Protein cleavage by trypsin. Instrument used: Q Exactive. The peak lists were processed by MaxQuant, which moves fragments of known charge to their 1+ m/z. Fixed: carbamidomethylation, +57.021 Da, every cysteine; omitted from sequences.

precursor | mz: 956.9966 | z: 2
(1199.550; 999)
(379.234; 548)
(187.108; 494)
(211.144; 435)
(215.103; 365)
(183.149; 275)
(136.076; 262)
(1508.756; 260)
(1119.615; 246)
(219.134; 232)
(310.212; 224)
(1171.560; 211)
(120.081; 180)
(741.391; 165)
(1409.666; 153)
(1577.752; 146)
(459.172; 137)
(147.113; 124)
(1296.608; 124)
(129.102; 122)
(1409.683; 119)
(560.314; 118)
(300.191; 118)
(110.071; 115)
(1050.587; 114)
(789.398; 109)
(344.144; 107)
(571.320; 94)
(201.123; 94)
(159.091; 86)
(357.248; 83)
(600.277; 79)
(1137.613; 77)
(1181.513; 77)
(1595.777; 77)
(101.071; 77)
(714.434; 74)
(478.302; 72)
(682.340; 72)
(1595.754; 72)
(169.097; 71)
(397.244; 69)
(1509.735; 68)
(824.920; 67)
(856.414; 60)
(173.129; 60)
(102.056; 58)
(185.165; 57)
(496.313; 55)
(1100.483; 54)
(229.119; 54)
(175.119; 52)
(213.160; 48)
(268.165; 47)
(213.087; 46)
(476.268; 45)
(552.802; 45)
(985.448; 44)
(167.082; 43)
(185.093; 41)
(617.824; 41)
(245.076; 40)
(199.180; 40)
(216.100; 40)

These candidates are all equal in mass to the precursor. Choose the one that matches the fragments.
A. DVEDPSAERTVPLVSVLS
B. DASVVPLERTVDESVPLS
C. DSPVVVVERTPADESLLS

A.

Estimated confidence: high, 99%
Peak identities: 102.056 (imm(E)), 167.082 (int PS-H2O), 183.149 (int PL-CO), 185.093 (int PS), 185.165 (int LV-CO), 187.108 (a2+), 201.123 (y2-H2O+), 211.144 (int PL), 213.087 (int DP), 213.160 (int LV), 215.103 (b2+), 219.134 (y2+), 229.119 (int VE), 245.076 (int ED), 300.191 (y3-H2O+), 310.212 (int VPL), 344.144 (b3+), 397.244 (int PLVS), 459.172 (b4+), 496.313 (int PLVSV), 600.277 (b11++), 714.434 (y7+), 789.398 (b15-H2O++), 1100.483 (b10+), 1171.560 (a11+), 1199.550 (b11+), 1296.608 (b12+), 1409.683 (b13+), 1508.756 (b14+), 1577.752 (b15-H2O+), 1595.777 (b15+)